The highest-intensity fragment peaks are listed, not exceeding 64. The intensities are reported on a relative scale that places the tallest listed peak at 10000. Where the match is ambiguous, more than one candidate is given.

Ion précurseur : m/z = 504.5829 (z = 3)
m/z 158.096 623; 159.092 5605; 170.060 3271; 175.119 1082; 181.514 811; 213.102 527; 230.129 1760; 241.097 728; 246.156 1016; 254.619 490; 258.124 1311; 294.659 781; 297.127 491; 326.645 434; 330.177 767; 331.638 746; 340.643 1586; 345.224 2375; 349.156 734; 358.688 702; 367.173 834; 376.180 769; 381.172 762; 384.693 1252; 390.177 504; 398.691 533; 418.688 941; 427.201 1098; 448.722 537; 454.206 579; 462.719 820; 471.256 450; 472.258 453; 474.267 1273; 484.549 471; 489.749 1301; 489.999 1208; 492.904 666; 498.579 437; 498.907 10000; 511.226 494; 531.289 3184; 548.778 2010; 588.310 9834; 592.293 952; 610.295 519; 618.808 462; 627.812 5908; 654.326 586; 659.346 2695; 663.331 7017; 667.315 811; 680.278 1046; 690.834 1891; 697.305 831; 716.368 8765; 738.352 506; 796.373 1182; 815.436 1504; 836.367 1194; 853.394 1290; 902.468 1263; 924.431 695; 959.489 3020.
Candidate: WAASHGSVGAGGEVAR
Confidence: 99%
Alternatives: n/a
Theoretical neutral mass: 1510.7277 Da
Error: -0.5 ppm
Explained intensity: 76%
Observed mass: 1510.727 Da
Order not shown by the fragments: none
Fragment annotation: 175.119 is y1+; 246.156 is y2+; 345.224 is y3+; 474.267 is y4+; 531.289 is y5+; 588.310 is y6+; 294.659 is y6++; 659.346 is y7+; 330.177 is y7++; 716.368 is y8+; 358.688 is y8++; 815.436 is y9+; 902.468 is y10+; 959.489 is y11+; 548.778 is y12++; 592.293 is y13++; 627.812 is y14++; 663.331 is y15++; 258.124 is b2+; 697.305 is b7+; 349.156 is b7++; 796.373 is b8+; 398.691 is b8++; 853.394 is b9+; 427.201 is b9++; 924.431 is b10+; 462.719 is b10++; 618.808 is y14-H2O++; 654.326 is y15-H2O++; 230.129 is a2+; 498.579 is p-H2O+++; 498.907 is p-NH3+++; 367.173 is internal AASH; 159.092 is immonium W

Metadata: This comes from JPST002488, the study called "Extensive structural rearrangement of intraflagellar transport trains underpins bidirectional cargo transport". Sample from Chlamydomonas reinhardtii. Sample details: strain: CC-4422 (dhc1b-3, mt+); genotype: dhc1b-3 temperature-sensitive dynein-2 heavy chain mutant; material: cilia; treatment: 34 °C for 10 hours, in situ DSSO cross-linking; medium: Tris-acetate-phosphate (TAP); extract: DSSO cross-linked peptides, size exclusion chromatography fraction; fraction: SEC B12. The protease used was trypsin. The instrument in this experiment was Orbitrap Eclipse.